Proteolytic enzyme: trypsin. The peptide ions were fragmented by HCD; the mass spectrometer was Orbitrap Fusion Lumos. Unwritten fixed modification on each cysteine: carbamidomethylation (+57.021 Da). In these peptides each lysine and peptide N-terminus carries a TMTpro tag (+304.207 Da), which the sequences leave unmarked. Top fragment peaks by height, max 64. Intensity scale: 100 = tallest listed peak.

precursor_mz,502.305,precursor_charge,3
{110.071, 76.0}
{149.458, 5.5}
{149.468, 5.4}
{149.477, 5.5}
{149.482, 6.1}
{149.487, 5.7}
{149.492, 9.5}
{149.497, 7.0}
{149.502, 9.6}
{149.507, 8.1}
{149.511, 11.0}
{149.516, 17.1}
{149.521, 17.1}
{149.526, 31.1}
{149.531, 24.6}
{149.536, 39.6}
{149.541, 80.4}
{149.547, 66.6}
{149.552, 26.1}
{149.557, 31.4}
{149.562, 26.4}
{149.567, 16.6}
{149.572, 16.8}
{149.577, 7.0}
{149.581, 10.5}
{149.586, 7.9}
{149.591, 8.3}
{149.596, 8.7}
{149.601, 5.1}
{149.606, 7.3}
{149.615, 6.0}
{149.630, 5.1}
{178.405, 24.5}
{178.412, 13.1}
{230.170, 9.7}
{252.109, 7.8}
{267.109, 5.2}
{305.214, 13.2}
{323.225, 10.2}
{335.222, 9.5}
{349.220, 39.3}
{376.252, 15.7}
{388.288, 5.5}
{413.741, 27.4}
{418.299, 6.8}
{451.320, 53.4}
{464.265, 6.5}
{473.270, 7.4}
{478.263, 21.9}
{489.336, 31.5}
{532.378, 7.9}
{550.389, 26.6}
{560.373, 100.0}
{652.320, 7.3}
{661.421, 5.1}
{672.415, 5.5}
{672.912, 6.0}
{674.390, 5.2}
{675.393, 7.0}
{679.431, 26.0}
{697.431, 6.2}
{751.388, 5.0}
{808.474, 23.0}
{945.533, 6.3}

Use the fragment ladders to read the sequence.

The neutral mass calculated from the precursor m/z 502.305 and charge 3+ is 1503.893 Da.

From the C-terminus, the y series, with water plus one proton (19.018) as its origin:
y1 451.320: +432.302 = K(+304.21)
y2 550.389: +99.069 = V
y3 679.431: +129.042 = E
y4 808.474: +129.043 = E
y5 945.533: +137.059 = H
What is left from the last y ion to MH+: 559.37 = tentatively R + V, after taking off the terminal +304.21, order unknown

b series, reading in from the N-terminus, initial value a proton (1.007):
b1 376.252: +375.245 = A with the terminal +304.21
b2 489.336: +113.084 = L/I
b3 560.373: +71.037 = A
b4 697.431: +137.058 = H

Answer: the peptide is ALAHEEVK, with calculated mass 1503.891 Da. The ladders do not distinguish L from I.

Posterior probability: 0.99
Ions assigned:
imm H: 110.07
int. HE: 267.11
cleaved tag: 305.21
b4++: 349.22
b1: 376.25
b5++: 413.74
y1: 451.32
y5-H2O++: 464.27
y5++: 473.27
b6++: 478.26
b2: 489.34
a3: 532.38
y2: 550.39
b3: 560.37
y3-H2O: 661.42
y3: 679.43
b4: 697.43
y4: 808.47
y5: 945.53